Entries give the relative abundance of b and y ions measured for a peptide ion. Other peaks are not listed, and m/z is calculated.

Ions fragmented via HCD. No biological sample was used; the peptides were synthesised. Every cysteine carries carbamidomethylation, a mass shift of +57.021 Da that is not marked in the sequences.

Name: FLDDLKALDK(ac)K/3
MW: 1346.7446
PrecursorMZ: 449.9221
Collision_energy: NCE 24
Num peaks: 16
147.113 1 y1
261.160 14 b2
317.218 26 y2
372.734 4 y6++
376.187 2 b3
429.276 25 y7++
432.245 5 y3
486.790 6 y8++
491.214 6 b4
516.274 1 b9++
544.303 100 y9++
545.329 7 y4
600.845 57 y10++
604.298 1 b5
616.366 19 y5
744.461 5 y6

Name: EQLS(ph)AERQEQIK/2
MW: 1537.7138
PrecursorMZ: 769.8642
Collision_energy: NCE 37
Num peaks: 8
147.113 100 y1
258.108 61 b2
260.197 51 y2
388.255 13 y3
645.357 15 y5
801.458 20 y6
930.500 19 y7
1001.537 14 y8

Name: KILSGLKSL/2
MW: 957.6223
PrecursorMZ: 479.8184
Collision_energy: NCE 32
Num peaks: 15
132.102 36 y1
219.134 61 y2
242.186 36 b2
347.229 50 y3
355.270 11 b3
414.271 14 b8++
442.302 7 b4
460.313 7 y4
499.324 32 b5
517.334 18 y5
604.366 61 y6
612.408 46 b6
717.451 100 y7
740.503 29 b7
830.535 36 y8

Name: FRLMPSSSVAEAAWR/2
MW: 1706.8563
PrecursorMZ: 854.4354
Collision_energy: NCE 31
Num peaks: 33
175.119 66 y1
304.177 31 b2
361.198 6 y2
417.261 11 b3
432.235 6 y3
503.272 70 y4
538.781 10 b10++
548.301 25 b4
580.788 16 y11++
603.303 19 b11++
632.315 4 y5
638.821 10 b12++
646.309 6 y12++
674.340 4 b13++
703.352 10 y6
732.386 4 b6
767.380 4 b14++
780.901 9 y14++
802.421 7 y7
819.418 4 b7
889.453 9 y8
906.450 5 b8
976.485 10 y9
1005.519 8 b9
1063.517 10 y10
1076.556 9 b10
1160.569 100 y11
1205.598 36 b11
1276.635 11 b12
1291.610 19 y12
1347.673 28 b13
1404.694 35 y13
1533.752 14 b14

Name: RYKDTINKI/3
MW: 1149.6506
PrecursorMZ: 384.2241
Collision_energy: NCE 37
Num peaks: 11
132.102 40 y1
260.197 40 y2
282.150 43 b4++
320.172 95 b2
332.674 13 b5++
374.240 29 y3
448.267 60 b3
563.294 100 b4
664.341 36 b5
777.425 11 b6
891.468 12 b7

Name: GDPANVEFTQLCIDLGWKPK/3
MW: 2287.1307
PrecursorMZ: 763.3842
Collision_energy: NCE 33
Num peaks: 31
147.113 11 y1
173.056 16 b2
244.166 100 y2
270.108 22 b3
341.146 19 b4
364.726 6 y6++
372.261 46 y3
422.240 2 y7++
455.188 17 b5
478.782 6 y8++
554.257 20 b6
558.340 12 y4
558.797 14 y9++
615.361 65 y5
679.368 7 y11++
683.299 3 b7
728.445 55 y6
729.892 16 y12++
803.427 17 y13++
843.472 77 y7
867.948 33 y14++
917.482 18 y15++
956.556 51 y8
974.503 25 y16++
1010.022 12 y17++
1058.548 6 y18++
1116.587 79 y9
1229.671 40 y10
1357.730 11 y11
1458.777 13 y12
1605.846 7 y13

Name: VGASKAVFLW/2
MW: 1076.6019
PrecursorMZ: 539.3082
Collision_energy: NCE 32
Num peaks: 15
157.097 17 b2
205.097 100 y1
228.134 4 b3
315.166 3 b4
318.181 40 y2
380.721 2 b8++
443.261 8 b5
514.298 25 b6
613.367 21 b7
760.435 72 b8
763.450 3 y6
850.482 6 y7
873.519 48 b9
921.519 8 y8
978.541 20 y9

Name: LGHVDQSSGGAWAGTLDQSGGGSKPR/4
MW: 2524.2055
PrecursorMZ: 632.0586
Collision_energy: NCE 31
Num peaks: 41
171.113 6 b2
175.119 12 y1
272.172 22 y2
308.172 9 b3
329.685 2 y7++
373.201 6 y8++
407.240 6 b4
437.230 5 y9++
469.720 4 b10++
487.299 4 y4
494.744 18 y10++
505.239 7 b11++
506.255 4 y15+++
522.267 5 b5
544.320 4 y5
551.286 21 y11++
598.278 12 b12++
601.342 4 y6
601.810 16 y12++
625.970 5 y20+++
630.321 100 y13++
633.797 7 b13++
650.326 12 b6
658.363 22 y7
665.839 73 y14++
737.358 10 b7
745.395 31 y8
758.879 31 y15++
822.908 6 y17++
824.390 5 b8
851.419 8 y18++
873.454 24 y9
881.411 7 b9
890.916 4 b18++
938.433 20 b10
988.481 21 y10
991.454 4 b21++
1002.480 4 y21++
1009.470 38 b11
1101.565 5 y11
1259.634 5 y13

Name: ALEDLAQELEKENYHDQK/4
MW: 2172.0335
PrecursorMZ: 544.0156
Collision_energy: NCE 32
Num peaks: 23
147.113 15 y1
185.128 81 b2
275.171 45 y2
314.171 4 b3
390.198 20 y3
429.198 13 b4
527.257 22 y4
531.254 6 y8++
544.594 5 y13+++
595.775 20 y9++
620.630 5 y15+++
652.318 29 y10++
690.321 15 y5
716.839 69 y11++
780.868 51 y12++
804.363 17 y6
816.387 100 y13++
872.929 41 y14++
930.442 20 y15++
933.406 22 y7
1061.501 21 y8
1190.544 7 y9
1303.628 6 y10